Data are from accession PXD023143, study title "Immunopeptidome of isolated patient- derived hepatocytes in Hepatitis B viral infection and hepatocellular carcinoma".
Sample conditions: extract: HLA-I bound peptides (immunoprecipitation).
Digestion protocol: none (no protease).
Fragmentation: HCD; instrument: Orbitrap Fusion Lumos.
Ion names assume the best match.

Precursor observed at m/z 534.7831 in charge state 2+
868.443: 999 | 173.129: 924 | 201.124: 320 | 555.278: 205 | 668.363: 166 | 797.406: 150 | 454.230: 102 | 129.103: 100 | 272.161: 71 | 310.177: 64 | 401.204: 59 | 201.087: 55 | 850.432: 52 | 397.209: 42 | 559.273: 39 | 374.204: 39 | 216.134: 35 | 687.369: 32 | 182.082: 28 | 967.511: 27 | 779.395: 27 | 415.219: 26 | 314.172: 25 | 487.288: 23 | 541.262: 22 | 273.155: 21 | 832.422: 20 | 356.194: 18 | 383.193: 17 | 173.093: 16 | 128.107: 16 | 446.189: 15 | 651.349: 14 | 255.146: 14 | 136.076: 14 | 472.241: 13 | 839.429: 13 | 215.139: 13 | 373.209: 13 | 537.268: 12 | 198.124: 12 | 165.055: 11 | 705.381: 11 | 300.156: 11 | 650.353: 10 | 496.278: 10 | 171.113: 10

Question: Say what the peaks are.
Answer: 182.082 y_1 +Y, 310.177 y_2 +K, 397.209 y_3 +S, 454.230 y_4 +G, 555.278 y_5 +T, 668.363 y_6 +I, 797.406 y_7 +E, 868.443 y_8 +A, 967.511 y_9 +V, 201.124 b_2 +TV, 272.161 b_3 +A, 401.204 b_4 +E, 537.268 y_5-H2O, 650.353 y_6-H2O, 779.395 y_7-H2O, 850.432 y_8-H2O, 383.193 b_4-H2O, 496.278 b_5-H2O, 173.129 a_2, 373.209 a_4, 171.113 VA internal, 173.093 AE-CO internal, 198.124 SK-H2O internal, 201.087 AE internal, 215.139 IT internal, 216.134 SK internal, 255.146 GSK-H2O internal, 273.155 GSK internal, 300.156 VAE internal, 314.172 AEI internal, 374.204 TGSK internal, 415.219 AEIT internal, 136.076 imm(Y)

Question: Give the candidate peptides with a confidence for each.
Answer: TVAEITGSKY
Est. probability: 0.99

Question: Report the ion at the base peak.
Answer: Peak m/z 868.443 -> y_8: the last 8 residues (AEITGSKY), charge 1+.